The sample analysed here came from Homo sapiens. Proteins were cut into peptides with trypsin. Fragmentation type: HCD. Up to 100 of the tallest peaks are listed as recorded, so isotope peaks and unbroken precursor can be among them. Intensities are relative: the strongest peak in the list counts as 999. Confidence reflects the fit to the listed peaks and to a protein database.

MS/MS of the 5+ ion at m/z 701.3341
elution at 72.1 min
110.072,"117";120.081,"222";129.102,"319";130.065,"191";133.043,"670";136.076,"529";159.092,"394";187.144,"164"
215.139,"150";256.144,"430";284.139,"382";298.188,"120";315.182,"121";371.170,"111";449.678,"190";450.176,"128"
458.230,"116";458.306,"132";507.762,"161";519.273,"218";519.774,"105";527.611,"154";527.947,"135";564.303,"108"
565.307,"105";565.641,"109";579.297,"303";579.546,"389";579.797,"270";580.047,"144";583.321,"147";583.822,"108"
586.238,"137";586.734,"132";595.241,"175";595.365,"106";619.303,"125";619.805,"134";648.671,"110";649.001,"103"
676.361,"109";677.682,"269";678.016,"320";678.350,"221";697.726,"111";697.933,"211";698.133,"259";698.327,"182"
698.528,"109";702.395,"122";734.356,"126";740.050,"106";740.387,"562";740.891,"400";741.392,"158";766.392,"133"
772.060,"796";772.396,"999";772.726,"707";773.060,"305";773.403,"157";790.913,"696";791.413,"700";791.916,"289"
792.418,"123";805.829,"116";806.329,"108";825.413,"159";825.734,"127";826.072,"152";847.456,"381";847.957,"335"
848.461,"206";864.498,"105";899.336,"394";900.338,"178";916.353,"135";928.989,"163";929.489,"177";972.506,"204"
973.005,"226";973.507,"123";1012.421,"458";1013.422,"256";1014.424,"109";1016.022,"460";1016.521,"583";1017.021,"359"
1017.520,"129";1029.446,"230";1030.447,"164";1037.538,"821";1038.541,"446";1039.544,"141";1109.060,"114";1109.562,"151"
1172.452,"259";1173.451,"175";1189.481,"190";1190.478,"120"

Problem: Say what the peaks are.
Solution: imm. H (110.072); imm. F (120.081); imm. C(cam) (133.043); imm. Y (136.076); imm. W (159.092); int LT-CO (187.144); int LT (215.139); int PW-CO (256.144); int PW (284.139); y5++ (298.188); int WK (315.182); int PWS (371.170); b7-H2O++ (449.678); b7-H2O++ iso1 (450.176); y4 (458.306); y9++ (519.273); y9++ iso1 (519.774); y14+++ (527.611); y14+++ iso1 (527.947); y10++ (583.321); y10++ iso1 (583.822); b9-H2O++ (586.238); b9++ (595.241); y5 (595.365); y17+++ (648.671); y17+++ iso1 (649.001); y11++ (676.361); y18+++ (677.682); y18+++ iso1 (678.016); y18+++ iso2 (678.350); prec-H2O^5 (697.726); prec-NH3^5 (697.933); prec-NH3^5 iso1 (698.133); prec-NH3^5 iso2 (698.327); prec-NH3^5 iso3 (698.528); int PWSSYL (734.356); y13++ (740.387); y13++ iso1 (740.891); y13++ iso2 (741.392); y20+++ (772.060); y20+++ iso1 (772.396); y20+++ iso2 (772.726); y20+++ iso3 (773.060); y14++ (790.913); y14++ iso1 (791.413); y14++ iso2 (791.916); y14++ iso3 (792.418); y15++ (847.456); y15++ iso1 (847.957); y15++ iso2 (848.461); b7-NH3 (899.336); b7-NH3 iso1 (900.338); b7 (916.353); y16++ (928.989); y16++ iso1 (929.489); y17++ (972.506); y17++ iso1 (973.005); y17++ iso2 (973.507); y18++ (1016.022); y18++ iso1 (1016.521); y18++ iso2 (1017.021); y18++ iso3 (1017.520); b8 (1029.446); b8 iso1 (1030.447); y9 (1037.538); y9 iso1 (1038.541); y9 iso2 (1039.544); y19++ (1109.060); y19++ iso1 (1109.562); b9-NH3 (1172.452); b9-NH3 iso1 (1173.451); b9 (1189.481); b9 iso1 (1190.478)

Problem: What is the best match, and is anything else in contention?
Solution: QENMHFEIC[Carbamidomethyl]PWSSYLTGAWKPDTEHAVIR - 99%

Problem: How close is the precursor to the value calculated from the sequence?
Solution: That is an error of +3.0 ppm, since the calculated m/z is 701.3320.